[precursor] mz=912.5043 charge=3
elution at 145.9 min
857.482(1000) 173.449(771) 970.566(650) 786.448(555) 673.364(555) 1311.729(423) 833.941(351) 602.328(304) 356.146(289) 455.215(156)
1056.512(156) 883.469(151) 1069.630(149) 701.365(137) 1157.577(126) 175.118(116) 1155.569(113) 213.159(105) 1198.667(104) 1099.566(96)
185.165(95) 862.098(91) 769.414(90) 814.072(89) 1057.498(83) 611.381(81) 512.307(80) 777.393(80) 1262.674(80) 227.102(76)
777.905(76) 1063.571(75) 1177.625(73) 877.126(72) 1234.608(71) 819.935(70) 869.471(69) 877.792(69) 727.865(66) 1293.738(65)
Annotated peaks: y_1 +R (175.118); y_5 (602.328); y_6 +A (673.364); y_7 +L (786.448); y_8 +A (857.482); y_9 +I (970.566); y_10 +V (1069.630); y_11 +E (1198.667); b_2 +LV (213.159); b_5 +GIE (512.307); b_6 +V (611.381); b_13 (1311.729); b_15++ +PE (769.414); b_16++ +E (833.941); b_17++ +V (883.469); a_2 (185.165); int PE (227.102); int PEE (356.146); int PEEV (455.215)
ID: LVGIEVGPKPASYPEEVIALANEALR
P(correct): 90%
PTMs: none
Molecular formula: C124H203N31O38
Backbone bonds with an ion: 12 of 25
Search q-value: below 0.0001
Organism: [Clostridium] asparagiforme
Precursor neutral mass: 2734.491 Da
Order not shown by the fragments: L1-V2, G3-E5, G7-Y13, P14-E15, N22-L25

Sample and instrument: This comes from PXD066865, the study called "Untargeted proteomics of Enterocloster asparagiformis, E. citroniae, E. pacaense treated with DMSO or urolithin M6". The proteins underwent trypsin digestion. The mass spectrometer was Orbitrap Fusion.